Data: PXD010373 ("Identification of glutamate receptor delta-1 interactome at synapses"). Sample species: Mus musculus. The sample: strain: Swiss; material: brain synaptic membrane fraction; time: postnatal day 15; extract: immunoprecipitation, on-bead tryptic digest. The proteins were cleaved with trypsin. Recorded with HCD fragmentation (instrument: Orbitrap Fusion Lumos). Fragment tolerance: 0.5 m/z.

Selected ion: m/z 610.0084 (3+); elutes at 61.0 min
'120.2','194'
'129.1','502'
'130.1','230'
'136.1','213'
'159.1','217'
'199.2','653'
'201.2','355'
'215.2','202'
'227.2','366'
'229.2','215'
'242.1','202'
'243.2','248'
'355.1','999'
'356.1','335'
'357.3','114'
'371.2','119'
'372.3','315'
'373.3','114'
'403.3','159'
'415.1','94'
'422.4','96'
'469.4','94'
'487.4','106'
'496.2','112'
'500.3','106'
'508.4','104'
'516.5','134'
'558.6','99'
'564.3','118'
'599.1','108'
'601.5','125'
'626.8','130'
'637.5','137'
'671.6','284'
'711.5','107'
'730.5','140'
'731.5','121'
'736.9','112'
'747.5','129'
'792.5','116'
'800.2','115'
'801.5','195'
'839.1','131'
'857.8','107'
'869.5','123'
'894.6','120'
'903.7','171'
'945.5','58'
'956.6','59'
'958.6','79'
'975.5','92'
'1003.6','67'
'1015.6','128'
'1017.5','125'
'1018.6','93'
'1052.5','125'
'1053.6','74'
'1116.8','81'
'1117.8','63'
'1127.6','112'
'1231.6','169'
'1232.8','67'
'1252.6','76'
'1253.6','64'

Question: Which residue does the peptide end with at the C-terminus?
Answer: K (lysine).

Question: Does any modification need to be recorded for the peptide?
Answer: No, nothing to report.

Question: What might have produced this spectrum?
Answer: ILELQDTGDLDVLKQK
Reliability: 99%
Lower-ranked matches: none in contention

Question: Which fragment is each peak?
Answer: 403.3 y(3), 516.5 y(4), 730.5 y(6), 422.4 y(7)++, 958.6 y(8), 1015.6 y(9), 508.4 y(9)++, 1116.8 y(10), 1231.6 y(11), 736.9 y(13)++, 801.5 y(14)++, 227.2 b(2), 469.4 b(4), 129.1 y(1)-H2O, 792.5 y(14)-H2O++, 199.2 a(2), 1117.8 y(10) isotope, 1232.8 y(11) isotope

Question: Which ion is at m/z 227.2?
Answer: The ion b(2) gives the peak at m/z 227.2; it corresponds to the first 2 residues (IL), charge 1+.

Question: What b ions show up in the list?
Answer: b2 and b4.

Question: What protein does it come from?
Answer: Glutamate receptor ionotropic, delta-1 (Grid1, Q61627), residues 788 to 803.

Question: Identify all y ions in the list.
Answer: y3, y4, y6, y7, y8, y9, y10, y11, y13 and y14.